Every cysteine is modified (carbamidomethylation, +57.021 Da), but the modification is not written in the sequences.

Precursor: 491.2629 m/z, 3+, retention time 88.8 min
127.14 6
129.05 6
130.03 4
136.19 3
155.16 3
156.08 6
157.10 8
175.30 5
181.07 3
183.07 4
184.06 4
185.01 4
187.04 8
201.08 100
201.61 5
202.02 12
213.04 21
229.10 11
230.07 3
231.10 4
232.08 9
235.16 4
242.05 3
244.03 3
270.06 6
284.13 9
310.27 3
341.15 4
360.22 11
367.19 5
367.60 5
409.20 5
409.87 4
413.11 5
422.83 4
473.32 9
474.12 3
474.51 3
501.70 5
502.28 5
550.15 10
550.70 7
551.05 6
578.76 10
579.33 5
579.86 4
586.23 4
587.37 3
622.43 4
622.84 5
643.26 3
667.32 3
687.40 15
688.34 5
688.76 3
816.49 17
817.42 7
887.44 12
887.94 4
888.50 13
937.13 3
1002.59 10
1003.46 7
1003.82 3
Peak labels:
- y_2, 232.08
- y_3, 360.22
- y_4, 473.32
- y_6, 687.40
- y_7, 816.49
- y_8, 887.44
- y_9, 1002.59
- y_10(2+), 550.15
- y_11(2+), 578.76
- y_12(2+), 622.43
- b_2, 229.10
- b_4(2+), 187.04
- y_1-18, 157.10
- a_2, 201.08
- y_4 M+1, 474.12
- y_6 M+1, 688.34
- y_7 M+1, 817.42
- y_9 M+1, 1003.46
Best candidate: DLSGPDAETLLKGR
Conf.: secure
PTMs: none
Monoisotopic mass: 1470.7678 Da
Precursor error: -0.6 ppm
Protein: Tyrosine-protein phosphatase non-receptor type 6 (Ptpn6, P29351)
Protein positions: 8-21
Observed mass: 1470.767 Da

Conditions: This one is from Mus musculus. Protease used: trypsin. Expect fragment mass errors of up to 0.5 m/z.